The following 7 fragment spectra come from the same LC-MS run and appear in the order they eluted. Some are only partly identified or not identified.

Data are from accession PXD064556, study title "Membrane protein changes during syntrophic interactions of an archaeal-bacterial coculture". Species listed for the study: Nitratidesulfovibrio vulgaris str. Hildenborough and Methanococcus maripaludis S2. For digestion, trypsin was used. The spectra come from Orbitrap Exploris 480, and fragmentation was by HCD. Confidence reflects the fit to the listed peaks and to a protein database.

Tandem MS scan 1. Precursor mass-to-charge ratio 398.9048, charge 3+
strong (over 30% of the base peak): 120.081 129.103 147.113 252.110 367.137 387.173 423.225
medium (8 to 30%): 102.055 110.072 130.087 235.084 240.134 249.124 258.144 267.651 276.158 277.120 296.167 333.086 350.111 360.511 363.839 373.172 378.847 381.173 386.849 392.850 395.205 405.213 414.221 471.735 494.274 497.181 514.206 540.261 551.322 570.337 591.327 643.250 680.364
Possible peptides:
#1 KAIKYPVGYR 0.90
PTMs: none | Backbone bonds with an ion: 3 of 9 | From protein: Coenzyme F420 hydrogenase subunit beta (fruB, Q6LXG6) | Measured neutral mass: 1193.693 Da
Peak labels: 591.33 [y5]; 395.21 [y3]; 296.17 [y5++]; 494.27 [y4]
Likely co-fragmented peptide: NHDFEKFEK (3+, m/z 398.53): 147.11 [y1]; 252.11 [b2]; 276.16 [y2]; 367.14 [b3]; 423.23 [y3]; 514.21 [b4]; 551.32 [y4]; 643.25 [b5]; 680.36 [y5]

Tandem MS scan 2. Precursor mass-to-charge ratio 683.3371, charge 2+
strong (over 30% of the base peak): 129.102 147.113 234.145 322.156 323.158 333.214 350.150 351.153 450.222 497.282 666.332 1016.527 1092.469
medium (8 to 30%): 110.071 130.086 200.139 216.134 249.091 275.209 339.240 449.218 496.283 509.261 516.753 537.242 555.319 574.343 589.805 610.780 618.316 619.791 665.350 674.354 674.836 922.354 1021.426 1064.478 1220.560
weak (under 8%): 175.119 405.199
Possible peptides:
#1 M(ox)TTPDMVPAMKK 0.90
PTMs: oxidation on M1 | Backbone bonds with an ion: 5 of 11 | From protein: Phosphoenolpyruvate synthase (ppsA, Q6LY97) | Measured neutral mass: 1364.660 Da
Peak labels: 129.10 [y1-H2O]; 147.11 [y1]; 1016.53 [y9]; 249.09 [b2]; 574.34 [y5]; 275.21 [y2]; 130.09 [y1-NH3]

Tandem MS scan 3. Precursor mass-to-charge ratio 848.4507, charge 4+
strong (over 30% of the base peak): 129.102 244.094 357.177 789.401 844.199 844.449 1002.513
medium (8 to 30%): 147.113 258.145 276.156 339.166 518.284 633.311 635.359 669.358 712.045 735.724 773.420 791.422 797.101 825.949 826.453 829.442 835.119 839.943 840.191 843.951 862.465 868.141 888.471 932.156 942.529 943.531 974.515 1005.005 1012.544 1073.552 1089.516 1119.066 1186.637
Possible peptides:
#1 ENLLKVESLKDLNEDHKQALANVGVDIEEK 0.99
PTMs: none | Backbone bonds with an ion: 18 of 29 | From protein: SUF system FeS cluster assembly SufBD core domain-containing protein (MMP1169, Q6LY24) | Measured neutral mass: 3389.774 Da
Peak labels: 789.40 [y7]; 844.45 [p-NH3++++ isotope]; 844.20 [p-NH3++++]; 129.10 [y1-H2O]; 357.18 [b3]; 244.09 [b2]; 1002.51 [y9]; 1073.55 [y10]; 843.95 [p-H2O++++]; 773.42 [b20+++]; 888.47 [y8]; 797.10 [b21+++]; 868.14 [b23+++]; 826.45 [y15++ isotope]; 276.16 [y2]; 518.28 [y4]; 825.95 [y15++]; 633.31 [y5]; 835.12 [b22+++]; 974.52 [y26+++]; 147.11 [y1]; 1119.07 [y20++]; 735.72 [b19+++]; 635.36 [b11++]; 712.05 [b18+++]; 1186.64 [y11]; 258.15 [y2-H2O]; 339.17 [b3-H2O]; 1005.01 [y18++]; 669.36 [b17+++]

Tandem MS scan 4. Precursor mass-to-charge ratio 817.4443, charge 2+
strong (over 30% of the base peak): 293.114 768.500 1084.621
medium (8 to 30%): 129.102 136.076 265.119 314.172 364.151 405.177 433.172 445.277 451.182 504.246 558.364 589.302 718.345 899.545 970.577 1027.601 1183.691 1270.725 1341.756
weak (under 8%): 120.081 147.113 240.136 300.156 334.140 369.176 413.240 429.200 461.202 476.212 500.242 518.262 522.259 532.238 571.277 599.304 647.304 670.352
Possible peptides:
#1 YEASVGGAMPIINLAK 0.90
PTMs: none | Backbone bonds with an ion: 11 of 15 | From protein: Homoserine dehydrogenase (hom, Q6LWK7) | Measured neutral mass: 1632.874 Da
Peak labels: 1084.62 [y11]; 293.11 [b2]; 768.50 [y7]; 136.08 [Y immonium]; 433.17 [b4-H2O]; 1027.60 [y10]; 265.12 [a2]; 364.15 [b3]; 899.55 [y8]; 1183.69 [y12]; 1270.73 [y13]; 129.10 [y1-H2O]; 445.28 [y4]; 1341.76 [y14]; 558.36 [y5]; 451.18 [b4]; 970.58 [y9]; 532.24 [b5-H2O]; 147.11 [y1]

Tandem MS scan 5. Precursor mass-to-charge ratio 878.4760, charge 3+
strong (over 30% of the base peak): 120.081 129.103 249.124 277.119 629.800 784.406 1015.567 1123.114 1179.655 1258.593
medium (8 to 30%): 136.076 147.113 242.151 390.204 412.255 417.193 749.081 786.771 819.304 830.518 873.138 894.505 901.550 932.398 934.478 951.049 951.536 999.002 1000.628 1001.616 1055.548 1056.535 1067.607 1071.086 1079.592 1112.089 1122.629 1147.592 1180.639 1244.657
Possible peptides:
#1 FEISQELEEKTAEVVANAEKIKK 0.90
PTMs: none | Backbone bonds with an ion: 6 of 22 | From protein: Large ribosomal subunit protein eL8 (rpl7ae, P62426) | Measured neutral mass: 2632.406 Da
Peak labels: 277.12 [b2]; 129.10 [y1-H2O]; 249.12 [a2]; 120.08 [F immonium]; 901.55 [y8]; 1000.63 [y9]; 830.52 [y7]; 147.11 [y1]; 390.20 [b3]

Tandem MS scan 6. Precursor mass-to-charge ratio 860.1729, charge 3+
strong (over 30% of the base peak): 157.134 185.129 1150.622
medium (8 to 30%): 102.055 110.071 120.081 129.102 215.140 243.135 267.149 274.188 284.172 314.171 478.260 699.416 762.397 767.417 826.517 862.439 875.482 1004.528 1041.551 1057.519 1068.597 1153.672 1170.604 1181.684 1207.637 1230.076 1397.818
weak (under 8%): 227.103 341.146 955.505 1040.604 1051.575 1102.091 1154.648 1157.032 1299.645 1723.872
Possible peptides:
#1 GRLNPGVNFIIPFIDVPIKVDVR 0.90
PTMs: none | Backbone bonds with an ion: 6 of 22 | From protein: Band 7 protein:Stomatin (MMP1036, Q6LYF5) | Measured neutral mass: 2577.497 Da
Peak labels: 120.08 [F immonium]; 1397.82 [y12]; 826.52 [y7]; 1181.68 [b11]; 314.17 [internal VDV]; 274.19 [y2]; 699.42 [y12++]; 478.26 [b9++]; 1068.60 [b10]; 1051.58 [b10-NH3]; 955.51 [b9]; 1040.60 [y9]

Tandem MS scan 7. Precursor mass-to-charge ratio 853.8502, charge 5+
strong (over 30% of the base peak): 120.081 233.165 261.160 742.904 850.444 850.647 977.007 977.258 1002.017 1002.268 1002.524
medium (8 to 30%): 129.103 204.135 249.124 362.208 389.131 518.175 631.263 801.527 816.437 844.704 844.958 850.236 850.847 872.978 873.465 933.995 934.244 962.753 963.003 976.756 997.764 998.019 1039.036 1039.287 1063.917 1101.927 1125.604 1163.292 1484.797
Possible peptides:
#1 IFTGDDELADELDSRFLIDINKLFPEEQAETLKAAIGK 0.45
#2 IFTGDDELADELDSRFLIDINKLFPEEQAETIKAAIGK 0.45
I/L variants: identical fragment masses.
Measured neutral mass: 4264.215 Da
Peak labels, assuming the first: 233.17 [a2]; 261.16 [b2]; 850.65 [p-NH3^5 isotope]; 120.08 [F immonium]; 850.44 [p-NH3^5]; 742.90 [y14++]; 872.98 [y16++]; 1125.60 [y30+++]; 816.44 [y15++]; 850.85 [p-NH3^5 2nd isotope]; 1101.93 [y29+++]; 1163.29 [y31+++]; 129.10 [y1-H2O]; 850.24 [p-H2O^5]; 389.13 [internal TGDD]; 204.14 [y2]; 249.12 [internal FT]; 801.53 [y8]; 362.21 [b3]; 1484.80 [y14]